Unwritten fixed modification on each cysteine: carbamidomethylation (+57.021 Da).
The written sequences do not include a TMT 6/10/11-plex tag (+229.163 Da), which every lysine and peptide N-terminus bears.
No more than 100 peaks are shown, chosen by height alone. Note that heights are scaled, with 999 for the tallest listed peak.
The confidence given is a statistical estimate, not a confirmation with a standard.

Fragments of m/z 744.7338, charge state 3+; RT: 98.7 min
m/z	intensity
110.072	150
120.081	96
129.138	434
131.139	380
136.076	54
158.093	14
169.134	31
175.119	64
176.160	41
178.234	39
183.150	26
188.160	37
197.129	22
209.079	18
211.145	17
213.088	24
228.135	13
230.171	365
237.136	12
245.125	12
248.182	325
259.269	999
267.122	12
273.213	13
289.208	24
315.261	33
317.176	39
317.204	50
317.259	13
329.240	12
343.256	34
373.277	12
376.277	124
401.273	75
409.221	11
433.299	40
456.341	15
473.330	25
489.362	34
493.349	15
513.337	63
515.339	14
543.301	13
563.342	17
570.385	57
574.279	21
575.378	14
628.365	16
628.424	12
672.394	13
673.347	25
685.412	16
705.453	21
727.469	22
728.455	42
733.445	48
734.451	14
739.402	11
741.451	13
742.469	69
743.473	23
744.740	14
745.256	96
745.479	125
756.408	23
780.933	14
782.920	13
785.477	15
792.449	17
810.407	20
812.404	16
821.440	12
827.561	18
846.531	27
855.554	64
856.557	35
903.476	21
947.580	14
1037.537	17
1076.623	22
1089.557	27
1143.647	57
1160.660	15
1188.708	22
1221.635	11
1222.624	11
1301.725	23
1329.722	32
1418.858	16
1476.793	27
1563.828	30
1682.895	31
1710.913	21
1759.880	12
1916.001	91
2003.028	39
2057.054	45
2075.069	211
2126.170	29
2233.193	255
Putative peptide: SPEENKWFSFLFSR
Confidence: very likely, 90%
Molecular formula: C100[13C]8H156N22[15N]2O27 | Calculated mass: 2231.1781 Da | Intensity explained: 31% | Backbone bonds with an ion: 9 of 13 | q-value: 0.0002 | Source protein: Uncharacterized protein YxkF (yxkF, P94359) | Stretches of unproven order: P2-E3, N5-K6, F10-L11, F12-S13
Peak labels: 120.081 is imm F, 129.138 is reporter ion, 131.139 is reporter ion, 158.093 is y1-NH3, 175.119 is y1, 230.171 is intact tag, 245.125 is y2-NH3, 289.208 is a1, 317.204 is b1, 409.221 is y3, 543.301 is b3, 744.740 is p+++, 756.408 is y6, 780.933 is y10++, 903.476 is y7, 1089.557 is y8, 1143.647 is b6, 1301.725 is a7, 1329.722 is b7, 1476.793 is b8, 1563.828 is b9, 1916.001 is y13

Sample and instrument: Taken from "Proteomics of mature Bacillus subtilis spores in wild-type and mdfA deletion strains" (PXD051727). Sample organism: Bacillus subtilis PY79. Experimental condition: strain: PY79; material: mature spores; extract: high pH reversed-phase peptide fraction; fraction: 8. Proteins were digested with trypsin. Spectra were acquired on Orbitrap Fusion.